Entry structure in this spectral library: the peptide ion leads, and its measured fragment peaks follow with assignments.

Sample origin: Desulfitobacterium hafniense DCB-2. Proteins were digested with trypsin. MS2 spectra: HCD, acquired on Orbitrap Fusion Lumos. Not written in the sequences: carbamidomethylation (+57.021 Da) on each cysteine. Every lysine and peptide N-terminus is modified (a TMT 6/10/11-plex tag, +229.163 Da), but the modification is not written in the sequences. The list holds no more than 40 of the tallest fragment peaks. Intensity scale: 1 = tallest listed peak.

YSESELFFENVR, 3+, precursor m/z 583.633
825.390=1.00 b(5)
120.082=0.82 F immonium
664.347=0.70 y(5)
811.416=0.53 y(6)
797.395=0.38 a(5)
696.346=0.34 b(4)
609.314=0.34 b(3)
517.277=0.34 y(4)
938.475=0.23 b(6)
678.336=0.22 b(4)-H2O
855.416=0.21
593.319=0.20
388.234=0.19 y(3)
175.120=0.17 y(1)
230.172=0.15 whole tag
480.270=0.14 b(2)
393.237=0.13 b(1)
267.151=0.12 FF-CO internal
807.379=0.12 b(5)-H2O
924.501=0.11 y(7)
581.319=0.10 a(3)
102.056=0.10 E immonium
668.352=0.08 a(4)
371.207=0.08 y(3)-NH3
277.121=0.08 FE internal
391.165=0.07 FEN internal
910.480=0.07 a(6)
464.275=0.06
186.125=0.06
249.126=0.06 FE-CO internal
199.073=0.06
233.167=0.05
274.190=0.05 y(2)
257.163=0.05 y(2)-NH3
365.242=0.05 a(1)
779.384=0.05
244.095=0.05 EN internal
295.147=0.04 FF internal
740.388=0.04
187.109=0.04
Confidence: 0.99

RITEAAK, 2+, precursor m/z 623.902
230.171=1.00 whole tag
615.388=0.77 parent-NH3++
1089.669=0.58
1088.671=0.57
1091.678=0.55
344.252=0.30
889.536=0.29
376.278=0.29 y(1)
1071.644=0.27
1074.651=0.26
874.524=0.25
386.274=0.25 b(1)
178.252=0.20
490.322=0.20
861.530=0.20 y(6)
346.231=0.20
1090.613=0.18
1093.623=0.18
374.226=0.17
712.423=0.17 b(4)-NH3
518.353=0.16 y(3)
369.247=0.15
659.361=0.14
729.450=0.14 b(4)
748.445=0.13 y(5)
783.461=0.13 b(5)-NH3
287.193=0.12
1017.631=0.12
560.364=0.11
173.150=0.11
676.423=0.11
890.482=0.10
186.154=0.09
730.434=0.09 y(5)-H2O
1018.580=0.08
854.500=0.08 b(6)-NH3
701.455=0.08 a(4)
758.429=0.08
447.316=0.08 y(2)
583.380=0.08 b(3)-NH3
Confidence: 0.99

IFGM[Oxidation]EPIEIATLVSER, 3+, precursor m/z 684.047
823.428=1.00 b(5)
183.151=0.54 PI-CO internal
547.349=0.53 b(3)
775.436=0.52 y(7)
1017.564=0.44 y(9)
759.430=0.40 b(5)-CH4SO
704.399=0.39 y(6)
888.521=0.34 y(8)
694.385=0.31 b(4)
175.120=0.27 y(1)
343.257=0.23 b(1)
490.266=0.23 y(4)
340.190=0.20 EPI internal
380.219=0.20
230.172=0.19 whole tag
630.386=0.19 b(4)-CH4SO
731.434=0.18
795.433=0.18 a(5)
391.197=0.16 y(3)
603.351=0.15 y(5)
1162.609=0.15 b(8)
490.327=0.15 b(2)
215.141=0.14 TL internal
999.553=0.14 y(9)-H2O
211.146=0.13 PI internal
268.168=0.12
374.170=0.12 y(3)-NH3
412.218=0.12
315.262=0.11 a(1)
1130.649=0.10 y(10)
602.391=0.09
1098.611=0.08 b(8)-CH4SO
1033.566=0.08 b(7)
102.056=0.08 E immonium
428.746=0.08
1228.704=0.08
347.697=0.08
243.136=0.07 IE internal
178.250=0.07
187.146=0.06 TL-CO internal
Confidence: 0.99

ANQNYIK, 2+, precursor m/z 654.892
230.172=1.00 whole tag
622.867=0.75
376.279=0.48 y(1)
178.252=0.45
1151.651=0.35
657.356=0.29 b(4)
820.421=0.27 b(5)
1090.602=0.26
1086.600=0.26
1150.652=0.24
301.209=0.22 b(1)
792.426=0.21 a(5)
415.254=0.16 b(2)
433.301=0.15
489.363=0.15 y(2)
932.520=0.15
1153.659=0.15
1089.602=0.14
766.472=0.14 y(4)
619.380=0.14
273.214=0.13 a(1)
515.319=0.13 a(3)
543.313=0.13 b(3)
933.509=0.13 b(6)
629.362=0.12 a(4)
498.292=0.11
1079.609=0.11
188.161=0.11
136.077=0.11 Y immonium
652.430=0.10 y(3)
1008.574=0.10 y(6)
1134.621=0.10
626.349=0.10
1015.561=0.10
1133.625=0.09
243.110=0.09
387.258=0.08 a(2)
812.429=0.07
587.347=0.07
951.515=0.07
Confidence: 0.99